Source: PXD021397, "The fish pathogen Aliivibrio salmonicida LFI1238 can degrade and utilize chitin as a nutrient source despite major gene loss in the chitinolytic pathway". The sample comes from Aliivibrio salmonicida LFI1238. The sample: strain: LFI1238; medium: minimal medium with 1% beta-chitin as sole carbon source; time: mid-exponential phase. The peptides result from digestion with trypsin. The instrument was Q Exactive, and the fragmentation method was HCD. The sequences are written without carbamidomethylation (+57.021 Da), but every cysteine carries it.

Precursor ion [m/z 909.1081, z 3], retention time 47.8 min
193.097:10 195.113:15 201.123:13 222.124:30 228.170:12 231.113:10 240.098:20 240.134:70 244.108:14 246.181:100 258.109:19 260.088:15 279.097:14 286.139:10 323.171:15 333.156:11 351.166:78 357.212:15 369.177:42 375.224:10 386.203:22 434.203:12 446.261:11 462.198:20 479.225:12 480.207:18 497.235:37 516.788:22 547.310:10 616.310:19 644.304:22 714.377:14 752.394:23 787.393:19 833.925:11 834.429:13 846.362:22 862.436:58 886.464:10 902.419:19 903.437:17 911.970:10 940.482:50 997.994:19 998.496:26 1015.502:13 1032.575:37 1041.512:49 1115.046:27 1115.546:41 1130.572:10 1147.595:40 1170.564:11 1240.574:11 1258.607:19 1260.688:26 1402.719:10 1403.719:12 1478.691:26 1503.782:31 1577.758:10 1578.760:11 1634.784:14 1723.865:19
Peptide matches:
1. [-17.0265]-QKEQFSDGVGYGWIDSLRETAEVK (99%)
Modified residues: cyclisation to pyroglutamate on the N-terminus | Calculated mass: 2724.3031 Da | Error: -0.2 ppm | Matched intensity: 80% | Backbone bonds with an ion: 17 of 23 | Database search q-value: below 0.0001 | Source protein: asparagine synthase (glutamine-hydrolyzing) (asnB, B6EHL2) | Residues: 449-472 | Organism: Aliivibrio salmonicida
Labelled peaks: 201.123 internal-SL; 222.124 b2-H2O+; 228.170 y2-H2O+; 240.098 internal-EQ-H2O; 240.134 b2+; 244.108 internal-GW; 246.181 y2+; 258.109 internal-EQ; 260.088 internal-SDG; 351.166 b3-H2O+; 357.212 y3-H2O+; 369.177 b3+; 375.224 y3+; 386.203 internal-KEQ; 446.261 y4+; 479.225 b4-H2O+; 480.207 b4-NH3+; 497.235 b4+; 516.788 y9++; 547.310 y5+; 616.310 a5+; 644.304 b5+; 752.394 y13++; 833.925 y14++; 834.429 y14++ isotope; 846.362 b7+; 862.436 y15++; 903.437 parent-NH3+++; 911.970 y16++; 940.482 y17++; 997.994 y18++; 998.496 y18++ isotope; 1032.575 y9+; 1041.512 y19++; 1115.046 y20++; 1115.546 y20++ isotope; 1130.572 y10-NH3+; 1147.595 y10+; 1170.564 y21-NH3++; 1240.574 b22++; 1260.688 y11+; 1503.782 y13+; 1723.865 y15+